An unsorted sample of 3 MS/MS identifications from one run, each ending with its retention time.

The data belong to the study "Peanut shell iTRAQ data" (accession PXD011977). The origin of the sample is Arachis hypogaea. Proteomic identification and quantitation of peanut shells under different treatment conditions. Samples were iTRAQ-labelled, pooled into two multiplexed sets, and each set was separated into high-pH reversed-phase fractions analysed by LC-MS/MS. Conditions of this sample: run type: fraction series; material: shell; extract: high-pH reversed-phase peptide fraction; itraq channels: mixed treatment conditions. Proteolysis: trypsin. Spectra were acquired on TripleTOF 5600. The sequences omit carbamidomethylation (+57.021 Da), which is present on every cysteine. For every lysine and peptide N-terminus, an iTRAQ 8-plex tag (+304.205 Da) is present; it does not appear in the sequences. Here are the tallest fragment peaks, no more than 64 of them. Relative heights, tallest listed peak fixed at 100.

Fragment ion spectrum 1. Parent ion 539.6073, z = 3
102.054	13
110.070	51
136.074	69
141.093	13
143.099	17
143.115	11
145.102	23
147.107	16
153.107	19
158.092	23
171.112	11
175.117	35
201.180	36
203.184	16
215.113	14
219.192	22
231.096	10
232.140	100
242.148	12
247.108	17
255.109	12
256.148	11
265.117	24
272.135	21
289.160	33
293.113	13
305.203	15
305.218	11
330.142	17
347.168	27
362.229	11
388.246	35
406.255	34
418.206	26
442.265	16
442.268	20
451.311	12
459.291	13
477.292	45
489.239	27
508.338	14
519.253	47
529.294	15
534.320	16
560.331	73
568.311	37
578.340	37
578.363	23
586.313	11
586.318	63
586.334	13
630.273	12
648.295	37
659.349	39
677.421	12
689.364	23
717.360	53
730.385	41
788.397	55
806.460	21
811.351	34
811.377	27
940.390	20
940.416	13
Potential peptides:
1. TATVEYETENR, very strong
Fragment assignments: 175.117 = y1; 289.160 = y2; 418.206 = y3; 519.253 = y4; 648.295 = y5; 811.351 = y6; 940.390 = y7; 406.255 = b1; 477.292 = b2; 578.340 = b3; 677.421 = b4; 806.460 = b5; 158.092 = y1-NH3; 272.135 = y2-NH3; 630.273 = y5-H2O; 459.291 = b2-H2O; 560.331 = b3-H2O; 102.054 = immonium E; 136.074 = immonium Y
RT: 9.5 min

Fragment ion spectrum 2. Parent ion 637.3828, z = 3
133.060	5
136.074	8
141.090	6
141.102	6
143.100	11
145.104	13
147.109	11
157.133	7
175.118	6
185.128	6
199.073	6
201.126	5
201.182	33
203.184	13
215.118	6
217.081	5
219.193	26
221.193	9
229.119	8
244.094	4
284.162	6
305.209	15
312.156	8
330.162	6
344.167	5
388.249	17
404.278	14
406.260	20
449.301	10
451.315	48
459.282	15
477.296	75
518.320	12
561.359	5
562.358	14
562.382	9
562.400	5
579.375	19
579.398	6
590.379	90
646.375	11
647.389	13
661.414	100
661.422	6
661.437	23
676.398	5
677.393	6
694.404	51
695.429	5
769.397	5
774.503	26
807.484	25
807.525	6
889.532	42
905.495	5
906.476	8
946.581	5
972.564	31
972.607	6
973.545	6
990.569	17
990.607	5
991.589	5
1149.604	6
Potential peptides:
1. TAIAIDTILN(deam)QK, very strong
Fragment assignments: 451.315 = y1; 579.375 = y2; 694.404 = y3; 807.484 = y4; 406.260 = b1; 477.296 = b2; 590.379 = b3; 661.422 = b4; 774.503 = b5; 889.532 = b6; 990.569 = b7; 562.358 = y2-NH3; 459.282 = b2-H2O; 972.564 = b7-H2O; 449.301 = a2; 562.382 = a3; 157.133 = AI-CO internal; 185.128 = AI internal; 217.081 = DT internal; 229.119 = ID internal; 244.094 = N(deam)Q internal
RT: 31.1 min

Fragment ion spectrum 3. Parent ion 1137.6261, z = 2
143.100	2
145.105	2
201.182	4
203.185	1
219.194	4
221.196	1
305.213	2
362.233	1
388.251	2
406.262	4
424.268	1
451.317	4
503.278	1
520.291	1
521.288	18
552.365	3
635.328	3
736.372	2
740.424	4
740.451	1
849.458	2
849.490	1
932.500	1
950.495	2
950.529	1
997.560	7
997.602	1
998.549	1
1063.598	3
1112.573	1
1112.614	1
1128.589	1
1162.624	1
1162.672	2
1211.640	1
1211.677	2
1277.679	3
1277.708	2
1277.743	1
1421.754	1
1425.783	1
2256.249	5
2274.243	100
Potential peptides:
1. TN(deam)NTLTIVDSGIGMTK, very strong
Fragment assignments: 451.317 = y1; 552.365 = y2; 740.424 = y4; 997.560 = y7; 1112.573 = y8; 1211.677 = y9; 1425.783 = y11; 406.262 = b1; 521.288 = b2; 635.328 = b3; 736.372 = b4; 849.458 = b5; 950.495 = b6; 1063.598 = b7; 1162.672 = b8; 1277.679 = b9; 1421.754 = b11; 503.278 = b2-H2O; 932.500 = b6-H2O; 2274.243 = prec; 305.213 = cleaved tag
RT: 30.0 min